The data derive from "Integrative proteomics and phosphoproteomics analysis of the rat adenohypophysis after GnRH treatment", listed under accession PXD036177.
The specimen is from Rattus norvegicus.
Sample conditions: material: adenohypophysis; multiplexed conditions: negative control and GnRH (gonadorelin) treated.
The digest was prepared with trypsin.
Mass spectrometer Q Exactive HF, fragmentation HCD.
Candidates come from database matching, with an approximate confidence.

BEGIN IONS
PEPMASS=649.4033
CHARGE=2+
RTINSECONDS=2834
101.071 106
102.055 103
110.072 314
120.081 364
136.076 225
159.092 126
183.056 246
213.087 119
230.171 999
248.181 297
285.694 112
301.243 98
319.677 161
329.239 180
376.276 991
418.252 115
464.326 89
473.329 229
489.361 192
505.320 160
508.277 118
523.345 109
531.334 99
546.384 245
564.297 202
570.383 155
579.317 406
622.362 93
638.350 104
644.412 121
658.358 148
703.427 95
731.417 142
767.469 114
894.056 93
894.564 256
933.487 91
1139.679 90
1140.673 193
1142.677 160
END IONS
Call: [TMT6plex]-TSILMFK[TMT6plex] - fairly confident, 95%
Mods: a TMT 6/10/11-plex tag on the N-terminus and a TMT 6/10/11-plex tag on K7 | Elemental formula: C55[13C]8H106N10[15N]2O14S | Matched intensity: 35% | Cleavages seen: 5 of 6 | Protein match: Serine/threonine-protein kinase RIO1 (Riok1, A0A0G2K5L3) | Residues: 210-216 | Protein's organism: Rattus norvegicus | Neutral mass: 1296.792 Da | Residues whose order the peaks leave open: T1-S2
Ion assignments: 120.081 = Imm-F, 230.171 = intact tag, 376.276 = y1, 418.252 = b2, 523.345 = y2, 531.334 = b3, 644.412 = b4, 767.469 = y4